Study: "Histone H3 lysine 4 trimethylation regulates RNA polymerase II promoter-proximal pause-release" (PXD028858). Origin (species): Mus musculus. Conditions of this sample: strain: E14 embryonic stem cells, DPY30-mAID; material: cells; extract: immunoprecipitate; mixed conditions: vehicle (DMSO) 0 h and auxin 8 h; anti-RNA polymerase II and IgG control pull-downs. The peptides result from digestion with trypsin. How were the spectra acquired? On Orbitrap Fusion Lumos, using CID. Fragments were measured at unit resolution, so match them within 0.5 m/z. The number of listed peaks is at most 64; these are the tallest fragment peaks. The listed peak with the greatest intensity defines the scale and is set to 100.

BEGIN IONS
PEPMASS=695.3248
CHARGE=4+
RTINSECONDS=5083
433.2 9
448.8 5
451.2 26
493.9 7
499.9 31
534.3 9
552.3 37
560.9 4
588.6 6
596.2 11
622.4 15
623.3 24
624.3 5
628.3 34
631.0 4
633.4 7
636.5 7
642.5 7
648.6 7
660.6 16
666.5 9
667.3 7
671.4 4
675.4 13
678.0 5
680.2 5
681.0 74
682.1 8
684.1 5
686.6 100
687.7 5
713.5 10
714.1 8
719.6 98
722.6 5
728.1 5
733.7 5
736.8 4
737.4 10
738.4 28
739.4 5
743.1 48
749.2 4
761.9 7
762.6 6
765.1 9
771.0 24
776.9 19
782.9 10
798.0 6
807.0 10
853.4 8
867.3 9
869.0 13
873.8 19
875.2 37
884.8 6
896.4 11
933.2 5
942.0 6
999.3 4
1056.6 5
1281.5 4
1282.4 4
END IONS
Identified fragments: none
Proposed sequence: no confident match
Precursor neutral mass: 2777.270 Da